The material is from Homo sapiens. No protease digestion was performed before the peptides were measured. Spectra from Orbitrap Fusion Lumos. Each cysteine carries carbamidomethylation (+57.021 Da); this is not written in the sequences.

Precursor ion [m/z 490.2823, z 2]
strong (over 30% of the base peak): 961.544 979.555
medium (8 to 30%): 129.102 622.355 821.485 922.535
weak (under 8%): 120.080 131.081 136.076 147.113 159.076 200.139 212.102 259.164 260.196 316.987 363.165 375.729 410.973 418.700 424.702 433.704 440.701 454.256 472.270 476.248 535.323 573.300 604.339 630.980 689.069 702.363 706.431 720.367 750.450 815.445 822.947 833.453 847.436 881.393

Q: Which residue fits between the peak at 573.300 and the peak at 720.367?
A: It works out to 147.067, which fits phenylalanine (F) (residue mass 147.068).

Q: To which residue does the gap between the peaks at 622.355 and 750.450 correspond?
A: The match is lysine (K): gap 128.095, residue mass 128.095.

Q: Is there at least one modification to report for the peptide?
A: No reportable modification.

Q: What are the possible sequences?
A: GTAKSQFLK - very high, 99%

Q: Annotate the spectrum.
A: 147.113 is y1 | 260.196 is y2 | 535.323 is y4 | 622.355 is y5 | 750.450 is y6 | 375.729 is y6++ | 821.485 is y7 | 922.535 is y8 | 159.076 is b2 | 573.300 is b6 | 720.367 is b7 | 833.453 is b8 | 129.102 is y1-H2O | 604.339 is y5-H2O | 212.102 is b3-H2O | 702.363 is b7-H2O | 815.445 is b8-H2O | 131.081 is a2 | 979.555 is precursor | 363.165 is SQF internal | 476.248 is SQFL internal | 120.080 is immonium F

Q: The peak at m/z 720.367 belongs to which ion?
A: m/z 720.367 is identified as b7, representing the first 7 residues (GTAKSQF), charge 1+.

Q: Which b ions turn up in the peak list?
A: b2, b6, b7 and b8.

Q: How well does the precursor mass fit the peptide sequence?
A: With a calculated m/z of 490.2822, the error comes to +0.2 ppm.

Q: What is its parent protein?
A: DNA replication licensing factor MCM2 (MCM2, P49736), residues 526 to 534.